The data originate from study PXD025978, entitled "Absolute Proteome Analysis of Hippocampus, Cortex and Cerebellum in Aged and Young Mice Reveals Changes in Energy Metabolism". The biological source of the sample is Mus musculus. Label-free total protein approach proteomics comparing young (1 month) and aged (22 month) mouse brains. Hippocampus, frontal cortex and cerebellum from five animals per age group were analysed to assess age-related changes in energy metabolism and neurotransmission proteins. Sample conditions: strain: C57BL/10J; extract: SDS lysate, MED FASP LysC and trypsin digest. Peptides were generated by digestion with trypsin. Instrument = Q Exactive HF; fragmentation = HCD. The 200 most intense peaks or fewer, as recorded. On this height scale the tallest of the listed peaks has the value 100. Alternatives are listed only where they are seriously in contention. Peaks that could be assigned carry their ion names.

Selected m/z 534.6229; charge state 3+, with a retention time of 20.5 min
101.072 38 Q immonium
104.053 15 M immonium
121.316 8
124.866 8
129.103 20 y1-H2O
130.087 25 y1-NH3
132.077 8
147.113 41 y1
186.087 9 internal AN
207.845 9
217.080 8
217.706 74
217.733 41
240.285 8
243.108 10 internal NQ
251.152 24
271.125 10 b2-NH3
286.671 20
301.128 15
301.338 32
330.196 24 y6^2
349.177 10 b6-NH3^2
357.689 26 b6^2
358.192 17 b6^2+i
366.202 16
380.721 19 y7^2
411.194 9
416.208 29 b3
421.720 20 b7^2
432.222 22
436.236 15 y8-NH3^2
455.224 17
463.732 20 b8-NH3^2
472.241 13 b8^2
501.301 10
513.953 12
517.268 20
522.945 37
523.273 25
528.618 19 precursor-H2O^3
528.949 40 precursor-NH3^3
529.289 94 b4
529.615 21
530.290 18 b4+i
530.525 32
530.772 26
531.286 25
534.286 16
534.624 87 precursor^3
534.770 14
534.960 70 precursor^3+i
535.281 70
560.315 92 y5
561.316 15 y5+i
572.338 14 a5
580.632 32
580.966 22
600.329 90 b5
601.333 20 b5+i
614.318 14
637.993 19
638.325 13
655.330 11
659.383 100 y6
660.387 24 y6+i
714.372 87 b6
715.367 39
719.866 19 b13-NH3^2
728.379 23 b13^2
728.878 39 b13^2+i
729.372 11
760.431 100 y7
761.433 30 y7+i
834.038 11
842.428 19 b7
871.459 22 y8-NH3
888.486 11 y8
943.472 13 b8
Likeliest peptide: MRQLANQTVGRAEK
Certainty: 99%
Formula: C65H116N24O21S
Calculated monoisotopic mass: 1600.8468 Da
Precursor mass error: +0.1 ppm
Intensity explained: 64%
Bond coverage: 8 of 13
Source protein: Rho GTPase-activating protein 44 (Arhgap44, Q5SSM3)
Protein positions: 8-21
Organism: Mus musculus